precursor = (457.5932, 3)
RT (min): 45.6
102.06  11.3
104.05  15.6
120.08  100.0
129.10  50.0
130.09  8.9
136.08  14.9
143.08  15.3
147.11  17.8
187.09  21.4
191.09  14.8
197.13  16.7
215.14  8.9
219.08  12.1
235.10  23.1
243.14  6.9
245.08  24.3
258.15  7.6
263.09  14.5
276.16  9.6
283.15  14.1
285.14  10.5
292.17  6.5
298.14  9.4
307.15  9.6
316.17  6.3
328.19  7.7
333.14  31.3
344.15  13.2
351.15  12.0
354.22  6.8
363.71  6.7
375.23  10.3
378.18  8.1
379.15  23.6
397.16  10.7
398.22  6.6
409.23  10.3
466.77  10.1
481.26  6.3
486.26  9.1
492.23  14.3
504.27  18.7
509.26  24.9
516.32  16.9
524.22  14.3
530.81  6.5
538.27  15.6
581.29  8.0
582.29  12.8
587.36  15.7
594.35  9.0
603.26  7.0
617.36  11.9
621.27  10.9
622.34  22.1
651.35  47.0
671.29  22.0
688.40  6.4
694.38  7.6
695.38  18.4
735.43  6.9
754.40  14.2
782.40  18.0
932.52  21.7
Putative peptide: FYKPFAIEVEK 90%
Mods: none | Elemental formula: C68H99N13O17 | Calculated monoisotopic mass: 1369.7282 Da | Precursor mass error: +21.5 ppm | Share of listed intensity explained: 35% | Cleavages seen: 8 of 10 | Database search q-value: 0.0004 | Source protein: DNA topoisomerase 1 (topA, A0AAW8RFP7) | Precursor neutral mass: 1369.758 Da | Order not shown by the fragments: F1-Y2, P4-F5
Peaks accounted for:
immonium E 102.06
immonium F 120.08
y1-H2O 129.10
y1-NH3 130.09
immonium Y 136.08
y1 147.11
y2-H2O 258.15
y2 276.16
a2 283.15
PFA internal 316.17
y3 375.23
y8++ 466.77
y4-H2O 486.26
y4 504.27
y9++ 530.81
y5 617.36
y6 688.40
b6 754.40
y8 932.52
Likely interfering peptide: MMLEFSR/2 at m/z 457.22, with b2 263.09, y3 409.23, y4 538.27, y5 651.35, y6 782.40

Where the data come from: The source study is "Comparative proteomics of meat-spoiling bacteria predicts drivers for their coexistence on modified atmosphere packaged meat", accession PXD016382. Recorded for this sample: material: bacterial cells; medium: meat simulation medium; time: exponential growth phase. Proteins were digested with trypsin. Note that the data were acquired on Q Exactive HF-X with HCD fragmentation.